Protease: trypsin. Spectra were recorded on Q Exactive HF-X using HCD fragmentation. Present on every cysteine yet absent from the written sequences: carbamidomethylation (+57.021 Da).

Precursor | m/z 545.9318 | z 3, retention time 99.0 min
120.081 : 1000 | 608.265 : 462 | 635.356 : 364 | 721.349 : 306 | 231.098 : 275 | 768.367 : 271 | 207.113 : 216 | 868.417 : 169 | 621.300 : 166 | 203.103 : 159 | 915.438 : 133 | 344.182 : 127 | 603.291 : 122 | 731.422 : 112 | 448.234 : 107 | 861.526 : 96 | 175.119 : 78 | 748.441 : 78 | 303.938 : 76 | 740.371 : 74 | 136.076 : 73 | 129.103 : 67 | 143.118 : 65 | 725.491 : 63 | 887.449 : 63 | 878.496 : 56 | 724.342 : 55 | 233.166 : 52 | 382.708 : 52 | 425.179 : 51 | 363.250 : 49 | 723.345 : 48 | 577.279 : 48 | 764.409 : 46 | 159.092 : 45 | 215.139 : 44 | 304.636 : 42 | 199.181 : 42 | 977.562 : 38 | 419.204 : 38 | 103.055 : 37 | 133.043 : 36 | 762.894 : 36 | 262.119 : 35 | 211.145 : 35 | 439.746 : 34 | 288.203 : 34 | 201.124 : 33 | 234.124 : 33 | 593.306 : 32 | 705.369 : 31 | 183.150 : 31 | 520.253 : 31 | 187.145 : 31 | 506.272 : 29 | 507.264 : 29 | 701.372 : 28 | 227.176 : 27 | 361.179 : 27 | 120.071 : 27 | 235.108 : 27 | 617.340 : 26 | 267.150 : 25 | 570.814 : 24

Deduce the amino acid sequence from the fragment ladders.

In neutral form, the 3+ precursor at m/z 545.9318 has a mass of 1634.774 Da.

y series, C-terminal end first, starting from the mass of water plus a proton (19.018):
y1 175.119: +156.101 = R
y2 288.203: +113.084 = L/I
y3 448.234: +160.031 = C(+57.02)
y4 608.265: +160.031 = C(+57.02)
y5 721.349: +113.084 = L/I
y6 868.417: +147.068 = F
Subtracting the last y ion from MH+: 767.36 = residues left unassigned

The b ladder begins at 1.007 (a proton) and is read from the N-terminus:
b? 419.204: +418.197 = residues left unassigned
b? 520.253: +101.049 = T
b? 621.300: +101.047 = T
b? 768.367: +147.067 = F
b? 915.438: +147.071 = F

What the steps support is (418.197 Da)TTFFLCCLR; they leave the rest open. L stands for leucine or isoleucine, which have the same mass.

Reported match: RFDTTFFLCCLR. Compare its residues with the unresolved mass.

The gap of 418.197 is RFD, calculated 418.196.
The whole peptide comes to 1634.770 Da, against 1634.774 measured.

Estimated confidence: high
Labelled peaks:
| m/z | ion |
|---|---|
| 175.119 | y1 |
| 288.203 | y2 |
| 448.234 | y3 |
| 608.265 | y4 |
| 304.636 | y4²⁺ |
| 721.349 | y5 |
| 361.179 | y5²⁺ |
| 868.417 | y6 |
| 419.204 | b3 |
| 520.253 | b4 |
| 621.300 | b5 |
| 768.367 | b6 |
| 915.438 | b7 |
| 603.291 | b5-H2O |
| 593.306 | a5 |
| 740.371 | a6 |
| 203.103 | int(TT) |
| 120.081 | imm F |
| 133.043 | imm C(cam) |